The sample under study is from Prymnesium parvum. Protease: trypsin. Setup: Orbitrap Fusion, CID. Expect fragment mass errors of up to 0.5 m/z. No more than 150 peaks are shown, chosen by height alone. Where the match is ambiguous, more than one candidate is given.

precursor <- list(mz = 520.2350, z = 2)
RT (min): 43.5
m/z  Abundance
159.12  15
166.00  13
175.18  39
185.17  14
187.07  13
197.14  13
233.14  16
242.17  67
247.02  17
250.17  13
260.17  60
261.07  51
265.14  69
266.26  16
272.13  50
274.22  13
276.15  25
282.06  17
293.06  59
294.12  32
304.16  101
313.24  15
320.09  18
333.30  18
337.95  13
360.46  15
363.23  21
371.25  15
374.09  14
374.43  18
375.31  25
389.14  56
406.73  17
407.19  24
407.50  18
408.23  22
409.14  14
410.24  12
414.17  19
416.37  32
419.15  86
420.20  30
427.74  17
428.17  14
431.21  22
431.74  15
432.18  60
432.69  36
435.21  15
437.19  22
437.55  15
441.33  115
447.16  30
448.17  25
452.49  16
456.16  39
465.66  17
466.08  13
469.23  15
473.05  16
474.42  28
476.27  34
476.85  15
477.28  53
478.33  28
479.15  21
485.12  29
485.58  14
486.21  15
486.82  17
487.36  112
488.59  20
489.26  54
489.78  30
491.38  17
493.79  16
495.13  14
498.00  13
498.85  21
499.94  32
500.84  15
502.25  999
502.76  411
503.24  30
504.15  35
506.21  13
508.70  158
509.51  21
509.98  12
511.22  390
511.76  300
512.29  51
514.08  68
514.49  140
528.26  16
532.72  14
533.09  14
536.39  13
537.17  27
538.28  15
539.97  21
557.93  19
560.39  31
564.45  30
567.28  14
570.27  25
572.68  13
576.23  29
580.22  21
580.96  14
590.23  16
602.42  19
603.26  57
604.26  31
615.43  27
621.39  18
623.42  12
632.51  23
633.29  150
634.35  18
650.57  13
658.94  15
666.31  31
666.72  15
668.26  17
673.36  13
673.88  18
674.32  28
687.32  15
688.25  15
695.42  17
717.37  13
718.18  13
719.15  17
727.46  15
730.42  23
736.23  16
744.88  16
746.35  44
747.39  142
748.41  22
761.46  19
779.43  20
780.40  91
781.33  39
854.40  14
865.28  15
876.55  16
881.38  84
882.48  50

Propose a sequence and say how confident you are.
GTTFDVDER (firm, 99%)

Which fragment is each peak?
175.18 y(1), 242.17 b(3)-H2O, 260.17 b(3), 304.16 y(2), 389.14 b(4)-H2O, 407.19 b(4), 419.15 y(3), 420.20 y(3) 13C, 441.33 y(7) 2+, 504.15 b(5)-H2O, 511.22 p-H2O 2+, 603.26 b(6)-H2O, 633.29 y(5), 634.35 y(5) 13C, 780.40 y(6), 781.33 y(6) 13C, 881.38 y(7), 882.48 y(7) 13C